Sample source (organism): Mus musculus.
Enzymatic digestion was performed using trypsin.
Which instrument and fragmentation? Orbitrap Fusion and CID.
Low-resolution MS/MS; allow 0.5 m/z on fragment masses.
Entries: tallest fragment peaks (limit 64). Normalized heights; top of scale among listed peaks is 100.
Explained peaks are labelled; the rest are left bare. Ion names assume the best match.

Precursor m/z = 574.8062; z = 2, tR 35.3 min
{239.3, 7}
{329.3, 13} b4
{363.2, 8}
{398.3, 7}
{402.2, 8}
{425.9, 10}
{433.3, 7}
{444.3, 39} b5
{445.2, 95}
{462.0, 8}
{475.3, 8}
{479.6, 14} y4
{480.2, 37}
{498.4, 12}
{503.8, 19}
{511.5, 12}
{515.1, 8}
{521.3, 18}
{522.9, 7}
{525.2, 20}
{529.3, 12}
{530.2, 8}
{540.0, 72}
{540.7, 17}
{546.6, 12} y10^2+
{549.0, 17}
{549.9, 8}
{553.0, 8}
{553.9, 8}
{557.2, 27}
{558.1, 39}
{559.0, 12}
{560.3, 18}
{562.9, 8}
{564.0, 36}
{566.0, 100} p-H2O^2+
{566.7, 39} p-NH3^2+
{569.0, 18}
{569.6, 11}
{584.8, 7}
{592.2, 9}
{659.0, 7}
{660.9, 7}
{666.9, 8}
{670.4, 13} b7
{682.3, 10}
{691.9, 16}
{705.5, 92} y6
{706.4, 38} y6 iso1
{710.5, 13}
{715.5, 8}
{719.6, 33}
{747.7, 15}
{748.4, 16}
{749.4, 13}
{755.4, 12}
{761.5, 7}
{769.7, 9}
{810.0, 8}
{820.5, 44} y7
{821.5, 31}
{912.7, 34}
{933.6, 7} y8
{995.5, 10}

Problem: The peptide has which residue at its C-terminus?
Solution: The residue is lysine (K).

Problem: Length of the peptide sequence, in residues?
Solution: Length: 11 residues.

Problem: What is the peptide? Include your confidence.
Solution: {"GSALDPEPQVK[Label:13C(6)15N(2)]": "98%"}

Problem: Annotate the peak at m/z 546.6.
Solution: The peak at m/z 546.6 is the ion y10^2+, which here means the last 10 residues (SALDPEPQVK), charge 2+.

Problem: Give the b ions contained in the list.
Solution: b4, b5 and b7.